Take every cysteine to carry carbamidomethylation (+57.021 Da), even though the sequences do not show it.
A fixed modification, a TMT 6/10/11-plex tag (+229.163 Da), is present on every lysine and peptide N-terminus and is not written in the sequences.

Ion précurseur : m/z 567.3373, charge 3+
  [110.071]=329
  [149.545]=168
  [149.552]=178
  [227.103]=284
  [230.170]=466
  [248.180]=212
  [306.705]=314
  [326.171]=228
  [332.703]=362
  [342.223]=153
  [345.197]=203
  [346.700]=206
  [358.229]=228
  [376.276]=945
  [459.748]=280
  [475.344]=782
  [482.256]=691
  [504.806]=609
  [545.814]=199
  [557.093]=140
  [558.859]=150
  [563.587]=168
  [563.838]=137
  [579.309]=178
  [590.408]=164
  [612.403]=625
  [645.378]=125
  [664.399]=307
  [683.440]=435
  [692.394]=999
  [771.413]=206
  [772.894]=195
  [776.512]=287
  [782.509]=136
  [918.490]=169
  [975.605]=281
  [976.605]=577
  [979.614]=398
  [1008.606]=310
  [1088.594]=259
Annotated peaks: [(110.071, "immonium H"), (227.103, "internal-PE"), (230.170, "tag ion"), (306.705, "y3(2+)"), (326.171, "internal-PEV"), (342.223, "y4(2+)"), (345.197, "b1"), (346.700, "b4(2+)"), (376.276, "y1"), (459.748, "b6(2+)"), (475.344, "y2"), (482.256, "b2"), (504.806, "y7(2+)"), (579.309, "b3"), (612.403, "y3"), (664.399, "a4"), (683.440, "y4"), (692.394, "b4"), (782.509, "y5"), (918.490, "b6"), (1008.606, "y7"), (1088.594, "b8")]
Sequence: DHPLPEVAHVK (very high, 99%)
Modifications: only the fixed ones; Elemental formula: C72[13C]8H128N18[15N]2O20; Monoisotopic mass: 1698.9823 Da; Intensity explained: 68%; Bonds covered: 9 of 10; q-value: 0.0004; Protein match: Cytochrome c oxidase subunit 4 isoform 1, mitochondrial (COX4I1, P13073); Location: 43-53; Precursor neutral mass: 1698.990 Da; Residues whose order the peaks leave open: P5-E6

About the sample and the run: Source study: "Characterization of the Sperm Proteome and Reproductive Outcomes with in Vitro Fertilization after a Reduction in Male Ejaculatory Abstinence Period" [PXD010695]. Organism(s): Homo sapiens. The sample: material: sperm from semen; clinical group: normal. Proteins were digested with trypsin. MS2 spectra: HCD, acquired on Orbitrap Fusion.